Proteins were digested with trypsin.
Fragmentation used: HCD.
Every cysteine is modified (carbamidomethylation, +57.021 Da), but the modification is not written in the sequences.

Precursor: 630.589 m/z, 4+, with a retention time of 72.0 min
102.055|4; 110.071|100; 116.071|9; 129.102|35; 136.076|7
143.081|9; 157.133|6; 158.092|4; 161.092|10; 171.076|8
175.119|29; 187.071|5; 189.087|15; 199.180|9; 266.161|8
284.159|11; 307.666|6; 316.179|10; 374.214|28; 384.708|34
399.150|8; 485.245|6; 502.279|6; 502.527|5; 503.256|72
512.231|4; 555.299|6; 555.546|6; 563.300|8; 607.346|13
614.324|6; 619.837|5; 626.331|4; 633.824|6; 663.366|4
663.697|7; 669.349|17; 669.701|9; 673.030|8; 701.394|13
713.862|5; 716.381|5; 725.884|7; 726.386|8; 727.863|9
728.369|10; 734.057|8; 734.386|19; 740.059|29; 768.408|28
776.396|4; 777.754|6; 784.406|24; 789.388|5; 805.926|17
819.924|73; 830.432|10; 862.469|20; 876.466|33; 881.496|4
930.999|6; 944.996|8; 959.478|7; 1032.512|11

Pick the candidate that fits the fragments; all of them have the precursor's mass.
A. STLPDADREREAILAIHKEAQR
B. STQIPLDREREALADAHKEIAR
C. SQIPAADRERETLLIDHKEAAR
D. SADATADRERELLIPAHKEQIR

A, STLPDADREREAILAIHKEAQR.

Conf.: near certain
Ions assigned: {"H immonium": 110.071, "b(15)++": 819.924, "y(4)": 503.256, "y(6)++": 384.708, "b(16)++": 876.466, "y(19)+++": 740.059, "y(1)": 175.119, "y(6)": 768.408, "y(3)": 374.214, "b(14)++": 784.406, "b(2)": 189.087, "y(15)+++": 607.346, "b(3)-H2O": 284.159, "y(5)++": 316.179, "b(13)++ 13C": 728.369, "a(2)": 161.092, "b(13)++": 727.863, "b(2)-H2O": 171.076, "HK internal": 266.161, "b(17)++": 944.996, "b(18)+++": 673.030, "PDAD internal": 399.150, "y(19)++++": 555.299, "y(19)++++ 13C": 555.546, "y(5)-NH3++": 307.666, "y(4)-H2O": 485.245, "y(20)+++": 777.754, "y(5)-NH3": 614.324, "DA internal": 187.071, "y(7)": 881.496, "parent-NH3++++": 626.331, "y(1)-NH3": 158.092, "E immonium": 102.055}